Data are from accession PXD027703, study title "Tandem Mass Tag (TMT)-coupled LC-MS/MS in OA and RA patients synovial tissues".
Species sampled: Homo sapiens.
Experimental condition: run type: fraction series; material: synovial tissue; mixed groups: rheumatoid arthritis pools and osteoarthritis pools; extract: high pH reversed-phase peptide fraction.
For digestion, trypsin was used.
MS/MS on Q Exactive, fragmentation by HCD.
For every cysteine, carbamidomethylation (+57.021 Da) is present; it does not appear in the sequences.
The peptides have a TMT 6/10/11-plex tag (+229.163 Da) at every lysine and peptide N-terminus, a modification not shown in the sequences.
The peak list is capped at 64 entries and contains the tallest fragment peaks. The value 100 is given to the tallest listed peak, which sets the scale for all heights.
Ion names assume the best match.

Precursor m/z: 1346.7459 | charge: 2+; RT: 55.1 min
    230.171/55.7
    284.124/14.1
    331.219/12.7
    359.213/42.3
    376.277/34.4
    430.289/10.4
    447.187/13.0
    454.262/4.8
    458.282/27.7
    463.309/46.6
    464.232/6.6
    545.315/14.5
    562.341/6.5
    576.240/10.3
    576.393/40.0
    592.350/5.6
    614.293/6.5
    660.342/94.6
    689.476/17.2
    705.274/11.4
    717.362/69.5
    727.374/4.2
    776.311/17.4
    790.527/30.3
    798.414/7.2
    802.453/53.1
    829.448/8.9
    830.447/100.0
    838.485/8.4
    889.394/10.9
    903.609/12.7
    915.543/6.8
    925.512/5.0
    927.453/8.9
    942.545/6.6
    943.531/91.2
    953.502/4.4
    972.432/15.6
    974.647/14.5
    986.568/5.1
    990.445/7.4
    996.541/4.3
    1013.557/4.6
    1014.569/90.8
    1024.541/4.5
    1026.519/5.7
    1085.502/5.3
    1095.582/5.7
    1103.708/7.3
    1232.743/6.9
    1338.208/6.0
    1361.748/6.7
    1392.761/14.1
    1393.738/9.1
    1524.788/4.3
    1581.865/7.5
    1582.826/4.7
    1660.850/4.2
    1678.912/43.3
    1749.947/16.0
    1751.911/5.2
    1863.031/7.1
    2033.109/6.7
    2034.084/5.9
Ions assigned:
mz,ion
376.277,y1 +K
463.309,y2 +S
576.393,y3 +L
689.476,y4 +I
790.527,y5 +T
903.609,y6 +L
974.647,y7 +A
1232.743,y9 +EE
1581.865,y12 +GYE
1678.912,y13 +P
1749.947,y14 +A
1863.031,y15 +I
359.213,b1 +E
458.282,b2 +V
545.315,b3 +S
660.342,b4 +D
717.362,b5 +G
830.447,b6 +I
943.531,b7 +I
1014.569,b8 +A
331.219,a1
430.289,a2
802.453,a6
915.543,a7
986.568,a8
447.187,PGYE internal
705.274,PGYEEE internal
230.171,tag ion
Call: EVSDGIIAPGYEEEALTILSK, probability 99%
Modifications: only the fixed ones | Chemical formula: C115[13C]8H200N24[15N]2O40 | Theoretical neutral mass: 2691.4624 Da | Precursor error: +5.5 ppm | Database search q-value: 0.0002 | Neutral mass: 2691.477 Da | Residues the ladder does not order: G10-E12